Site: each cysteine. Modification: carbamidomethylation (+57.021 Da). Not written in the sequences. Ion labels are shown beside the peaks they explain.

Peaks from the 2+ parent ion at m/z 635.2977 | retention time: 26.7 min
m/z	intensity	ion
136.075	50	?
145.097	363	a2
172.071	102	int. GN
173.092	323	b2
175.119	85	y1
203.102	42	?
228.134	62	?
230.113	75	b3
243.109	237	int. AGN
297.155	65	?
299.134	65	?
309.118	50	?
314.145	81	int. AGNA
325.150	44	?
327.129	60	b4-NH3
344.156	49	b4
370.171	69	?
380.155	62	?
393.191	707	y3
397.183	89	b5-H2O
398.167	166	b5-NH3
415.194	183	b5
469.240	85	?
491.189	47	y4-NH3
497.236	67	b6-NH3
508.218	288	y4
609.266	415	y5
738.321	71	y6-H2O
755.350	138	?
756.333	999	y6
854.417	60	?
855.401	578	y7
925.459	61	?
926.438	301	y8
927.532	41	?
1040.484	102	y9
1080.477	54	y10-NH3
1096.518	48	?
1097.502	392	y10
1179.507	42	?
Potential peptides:
1. TAGNAVFTN(deam)SMR (firm, 98%)
Modified residues: deamidation on N9
Elemental formula: C52H84N16O19S
Calculated mass: 1268.5819 Da
Precursor mass error: -0.9 ppm
Explained intensity: 86%
Bonds covered: 9 of 11
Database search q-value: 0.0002
Source protein: T9SS sorting signal type C domain-containing protein (Fjoh_0803, A5FLT3)
Observed mass: 1268.581 Da
Order not shown by the fragments: T1-A2, S10-M11

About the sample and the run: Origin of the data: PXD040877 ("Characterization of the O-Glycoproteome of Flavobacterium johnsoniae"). organism=Flavobacterium johnsoniae UW101. The sample: strain: UW101; extract: SDS-PAGE gel bands, trypsin digest. Proteins were proteolysed with trypsin. The mass spectrometer was Orbitrap Fusion Lumos.